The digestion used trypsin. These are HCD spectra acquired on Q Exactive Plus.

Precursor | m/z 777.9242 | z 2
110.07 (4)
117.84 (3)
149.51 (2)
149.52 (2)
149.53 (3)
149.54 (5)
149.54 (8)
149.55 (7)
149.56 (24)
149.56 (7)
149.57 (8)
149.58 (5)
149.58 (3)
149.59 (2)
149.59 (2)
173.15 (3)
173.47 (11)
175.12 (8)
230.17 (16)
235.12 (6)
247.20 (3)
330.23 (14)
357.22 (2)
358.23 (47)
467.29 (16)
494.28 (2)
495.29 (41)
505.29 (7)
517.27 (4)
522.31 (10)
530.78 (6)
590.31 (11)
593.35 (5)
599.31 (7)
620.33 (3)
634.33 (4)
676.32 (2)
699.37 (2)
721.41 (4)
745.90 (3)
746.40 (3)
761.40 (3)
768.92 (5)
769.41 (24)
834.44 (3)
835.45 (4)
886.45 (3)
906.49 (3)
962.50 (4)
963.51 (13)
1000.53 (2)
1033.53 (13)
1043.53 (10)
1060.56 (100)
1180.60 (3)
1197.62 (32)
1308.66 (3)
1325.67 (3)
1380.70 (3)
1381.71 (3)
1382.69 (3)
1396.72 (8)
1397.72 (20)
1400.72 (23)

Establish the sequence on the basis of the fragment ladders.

The precursor has m/z 777.9242 and charge 2+, which gives a neutral mass of 1553.834 Da.

For the y series, read from the C-terminus and start from water plus a proton (19.018):
y1 175.12: +156.10 = R
y ion 522.31: +347.19 = a gap that this step does not resolve
y ion 593.35: +71.04 = A
y ion 721.41: +128.06 = Q
y ion 835.45: +114.04 = N
y ion 906.49: +71.04 = A
y ion 963.51: +57.02 = G
y ion 1060.56: +97.05 = P
y ion 1197.62: +137.06 = H
From the last y ion to the intact peptide (MH+): 357.22 = Q with the terminal +229.16

b series, N-terminal end first, starting from the mass of a proton (1.007):
b1 358.23: +357.22 = Q with the terminal +229.16
b2 495.29: +137.06 = H
b ion 834.44: +339.15 = a gap that this step does not resolve
b ion 962.50: +128.06 = Q
b ion 1033.53: +71.03 = A

Putting the steps together: (+229.16)-QHPGANQA[gap 347.19]R. This is not a full sequence.

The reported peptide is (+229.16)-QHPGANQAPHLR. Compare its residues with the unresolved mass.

Gap 347.19 -> PHL (347.196)
Total: 1553.838 Da calculated, 1553.834 Da from the precursor.

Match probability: 99%
Fragment ions:
1060.56  y10
358.23  b1
495.29  b2
1197.62  y11
769.41  prec-NH3++
467.29  a2
230.17  tag ion
330.23  a1
963.51  y9
1033.53  b8
1043.53  y10-NH3
522.31  y4
175.12  y1
505.29  y4-NH3
599.31  y11++
530.78  y10++
235.12  int. HP
593.35  y5
768.92  prec-H2O++
835.45  y7
110.07  immonium H
517.27  b8++
962.50  b7
721.41  y6
634.33  b10++
906.49  y8
834.44  b6
1180.60  y11-NH3